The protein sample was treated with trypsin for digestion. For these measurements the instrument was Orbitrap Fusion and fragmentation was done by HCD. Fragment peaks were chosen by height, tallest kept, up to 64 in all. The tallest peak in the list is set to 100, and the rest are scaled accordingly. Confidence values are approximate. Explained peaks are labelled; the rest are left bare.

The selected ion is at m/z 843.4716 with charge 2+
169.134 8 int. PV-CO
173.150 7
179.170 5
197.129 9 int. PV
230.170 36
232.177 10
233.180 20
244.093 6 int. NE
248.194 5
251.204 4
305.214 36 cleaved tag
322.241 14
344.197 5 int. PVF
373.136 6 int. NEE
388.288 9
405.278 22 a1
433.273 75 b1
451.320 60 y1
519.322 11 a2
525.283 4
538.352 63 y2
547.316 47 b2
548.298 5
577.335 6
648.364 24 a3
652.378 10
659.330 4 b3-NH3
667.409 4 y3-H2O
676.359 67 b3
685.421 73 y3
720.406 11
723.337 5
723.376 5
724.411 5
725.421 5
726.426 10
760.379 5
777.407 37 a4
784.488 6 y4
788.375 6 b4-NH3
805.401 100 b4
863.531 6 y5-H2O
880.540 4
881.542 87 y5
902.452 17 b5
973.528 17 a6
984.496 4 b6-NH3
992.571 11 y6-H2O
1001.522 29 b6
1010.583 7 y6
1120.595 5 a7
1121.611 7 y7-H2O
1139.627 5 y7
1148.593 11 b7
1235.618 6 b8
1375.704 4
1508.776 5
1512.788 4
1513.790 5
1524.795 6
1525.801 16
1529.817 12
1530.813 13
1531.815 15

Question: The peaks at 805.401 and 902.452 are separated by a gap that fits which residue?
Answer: The residue mass of proline (P) is 97.053, which matches the gap of 97.051.

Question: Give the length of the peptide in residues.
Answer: The peptide is 9 residues long.

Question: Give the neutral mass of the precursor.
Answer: Mass (neutral) 1684.929 Da, computed as (m/z − 1.00728) × 2.

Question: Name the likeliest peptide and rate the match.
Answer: [TMTpro]-QNEEPVFSK[TMTpro], 0.99

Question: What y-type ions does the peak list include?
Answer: y1, y2, y3, y4, y5, y6 and y7.

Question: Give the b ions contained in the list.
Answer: b1, b2, b3, b4, b5, b6, b7 and b8.

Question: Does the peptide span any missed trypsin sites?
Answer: None were missed.